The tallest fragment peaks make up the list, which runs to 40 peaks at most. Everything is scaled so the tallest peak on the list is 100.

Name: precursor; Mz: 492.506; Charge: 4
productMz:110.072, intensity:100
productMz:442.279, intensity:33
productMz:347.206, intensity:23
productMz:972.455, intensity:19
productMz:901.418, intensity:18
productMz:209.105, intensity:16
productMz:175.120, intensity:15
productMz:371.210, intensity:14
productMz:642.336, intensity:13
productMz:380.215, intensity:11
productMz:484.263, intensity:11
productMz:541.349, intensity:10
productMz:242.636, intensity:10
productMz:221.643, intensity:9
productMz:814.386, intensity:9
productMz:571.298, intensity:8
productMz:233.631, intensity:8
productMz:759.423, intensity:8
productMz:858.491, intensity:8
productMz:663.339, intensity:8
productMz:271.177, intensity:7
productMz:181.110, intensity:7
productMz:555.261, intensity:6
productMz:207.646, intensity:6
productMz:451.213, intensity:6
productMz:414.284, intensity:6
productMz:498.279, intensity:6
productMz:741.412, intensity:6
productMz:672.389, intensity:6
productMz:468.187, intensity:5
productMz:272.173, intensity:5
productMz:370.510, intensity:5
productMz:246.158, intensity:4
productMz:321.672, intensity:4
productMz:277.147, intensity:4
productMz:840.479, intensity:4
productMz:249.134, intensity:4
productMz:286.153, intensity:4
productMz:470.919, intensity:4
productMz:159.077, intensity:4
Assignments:
mz,ion
175.12,y1
246.16,y2
347.21,y3
484.26,y4
242.64,y4^2
571.30,y5
286.15,y5^2
642.34,y6
321.67,y6^2
814.39,y8
901.42,y9
451.21,y9^2
972.46,y10
555.26,y11^2
370.51,y11^3
442.28,b1
221.64,b1^2
541.35,b2
271.18,b2^2
672.39,b3
759.42,b4
380.22,b4^2
858.49,b5
498.28,b6^2
663.34,b10^2
233.63,y4-18^2
277.15,y5-18^2
741.41,b4-18
371.21,b4-18^2
840.48,b5-18
414.28,a1
159.08,int AS
181.11,int HA-28
209.11,int HA
110.07,immonium H
Best candidate: [TMTpro]-HVMSVHASGDASHTAR (confidence 0.99)
Chemical formula: C75[13C]7H132N26[15N]2O26S
Intensity explained: 95%
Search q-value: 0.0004
Species: Mus musculus
Measured neutral mass: 1965.995 Da
Order not shown by the fragments: G9-D10

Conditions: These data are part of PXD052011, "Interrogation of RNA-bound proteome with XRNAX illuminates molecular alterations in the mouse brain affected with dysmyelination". The sample material stems from Mus musculus. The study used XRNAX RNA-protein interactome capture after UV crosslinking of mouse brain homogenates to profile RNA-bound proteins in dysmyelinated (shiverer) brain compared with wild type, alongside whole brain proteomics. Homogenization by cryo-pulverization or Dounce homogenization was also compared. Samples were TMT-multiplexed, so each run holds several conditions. Experimental condition: material: whole brain. The proteins underwent trypsin digestion. Fragmentation was carried out by HCD, with Q Exactive HF-X as the instrument.